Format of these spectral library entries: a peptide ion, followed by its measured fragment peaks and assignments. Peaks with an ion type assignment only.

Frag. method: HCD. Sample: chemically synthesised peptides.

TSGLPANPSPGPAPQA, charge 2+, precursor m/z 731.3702
198.123	0.02 internal-PQ-CO
200.103	0.02 y2-H2O
201.087	0.03 y2-NH3
218.113	0.04 y2
226.119	0.22 internal-PQ
228.098	0.06 b3-H2O
246.108	0.11 b3
283.140	0.08 internal-PAN
297.156	0.02 y3-H2O
298.140	0.09 y3-NH3
315.166	1.00 y3
323.171	0.03 internal-PGPA
331.197	0.15 a4
341.182	0.02 b4-H2O
359.192	0.11 b4
386.204	0.02 y4
467.225	0.03 internal-PANPS
483.257	0.04 y5
499.288	0.02 a6
507.256	0.10 internal-PSPGPA
509.272	0.02 b6-H2O
527.282	0.05 b6
540.277	0.02 y6
548.281	0.02 internal-PGPAPQ
613.328	0.04 a7
623.315	0.06 b7-H2O
624.298	0.09 b7-NH3
637.330	0.33 y7
641.325	0.14 b7
724.360	0.04 y8
738.378	0.01 b8
803.404	0.01 y9-H2O
807.402	0.02 b9-H2O
808.384	0.04 b9-NH3
821.415	0.29 y9
825.410	0.12 b9
935.457	0.05 y10
979.486	0.04 b11
1086.524	0.02 y12-NH3
1103.548	0.28 y12
1119.586	0.02 a13
1129.566	0.04 b13-H2O
1130.550	0.09 b13-NH3
1147.574	0.51 b13
Estimated probability: 0.99

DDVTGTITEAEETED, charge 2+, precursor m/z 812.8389
102.055	0.39 immonium E
134.045	0.29 y1
203.102	0.31 internal-TE-CO
213.087	0.32 internal-TE-H2O
231.061	0.45 b2
231.097	0.95 internal-TE
245.077	0.88 y2-H2O
263.087	0.45 y2
330.129	0.90 b3
364.135	0.62 y3
431.178	0.58 b4
571.235	0.65 b6-H2O
589.245	0.62 b6
622.219	0.27 y5
684.320	1.00 b7-H2O
693.255	0.51 y6
702.328	0.37 b7
785.365	0.37 b8-H2O
803.377	0.52 b8
822.301	0.23 y7
905.337	0.30 y8-H2O
914.411	0.57 b9-H2O
923.345	0.50 y8
932.419	0.45 b9
985.441	0.24 b10-H2O
1003.457	0.25 b10
1132.493	0.27 b11
1295.549	0.24 y12
Estimated probability: 0.99

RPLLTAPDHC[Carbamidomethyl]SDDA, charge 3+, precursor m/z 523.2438
187.071	0.02 y2-H2O
205.082	0.10 y2
254.160	0.02 b2
282.187	0.07 b5-H2O^2
291.192	0.03 b5^2
317.705	0.11 b6-H2O^2
326.711	0.03 b6^2
350.145	0.01 internal-PDH
367.245	0.05 b3
449.653	0.10 y8-H2O^2
458.659	0.15 y8^2
478.123	0.02 internal-C[Carbamidomethyl]SDD
480.329	0.09 b4
485.172	0.01 y9-H2O^2
494.179	0.01 y9^2
501.280	0.02 b9^2
510.175	0.01 internal-PDHC[Carbamidomethyl]
563.366	0.16 b5-H2O
581.297	0.05 b10^2
581.377	0.14 b5
624.419	0.03 a6
624.811	0.04 b11^2
652.414	0.24 b6
673.319	0.05 b12-H2O^2
682.325	0.35 b12^2
712.236	0.03 internal-PDHC[Carbamidomethyl]SD
730.833	0.10 b13-H2O^2
739.838	1.00 b13^2
819.258	0.01 y7
864.495	0.02 b8
898.299	0.11 y8-H2O
916.310	0.19 y8
969.338	0.01 y9-H2O
987.348	0.02 y9
1001.554	0.03 b9
Estimated probability: 0.99